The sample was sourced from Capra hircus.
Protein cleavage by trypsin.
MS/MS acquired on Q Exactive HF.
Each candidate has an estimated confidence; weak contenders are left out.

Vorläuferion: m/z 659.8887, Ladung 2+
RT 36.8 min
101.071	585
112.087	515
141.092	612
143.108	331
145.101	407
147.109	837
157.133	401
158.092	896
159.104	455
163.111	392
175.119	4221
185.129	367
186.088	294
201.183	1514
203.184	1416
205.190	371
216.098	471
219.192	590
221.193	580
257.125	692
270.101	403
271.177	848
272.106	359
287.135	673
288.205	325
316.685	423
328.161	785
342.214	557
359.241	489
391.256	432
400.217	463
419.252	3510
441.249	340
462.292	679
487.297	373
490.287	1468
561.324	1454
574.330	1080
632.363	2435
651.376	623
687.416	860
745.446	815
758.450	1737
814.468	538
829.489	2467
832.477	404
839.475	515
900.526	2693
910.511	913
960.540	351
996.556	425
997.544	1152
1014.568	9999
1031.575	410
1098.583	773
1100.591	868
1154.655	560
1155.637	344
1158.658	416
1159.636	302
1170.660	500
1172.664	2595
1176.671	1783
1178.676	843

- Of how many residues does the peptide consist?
  Residues: 10.

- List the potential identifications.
  [+304.2054]-NAAALSQALR - 99%

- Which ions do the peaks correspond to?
  101.071 [Imm-Q], 112.087 [Imm-R-NH3], 157.133 [internal-AL-CO], 158.092 [y1-NH3], 175.119 [y1], 185.129 [internal-AL], 216.098 [internal-SQ], 271.177 [y2-NH3], 287.135 [internal-SQA], 288.205 [y2], 342.214 [y3-NH3], 359.241 [y3], 391.256 [a1], 400.217 [internal-ALSQ], 419.252 [b1], 462.292 [a2], 487.297 [y4], 490.287 [b2], 561.324 [b3], 574.330 [y5], 632.363 [b4], 651.376 [precursor-NH3(2+)], 687.416 [y6], 745.446 [b5], 758.450 [y7], 814.468 [b6-H2O], 829.489 [y8], 832.477 [b6], 900.526 [y9], 960.540 [b7], 1014.568 [b8-NH3], 1031.575 [b8]

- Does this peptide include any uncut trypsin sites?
  No.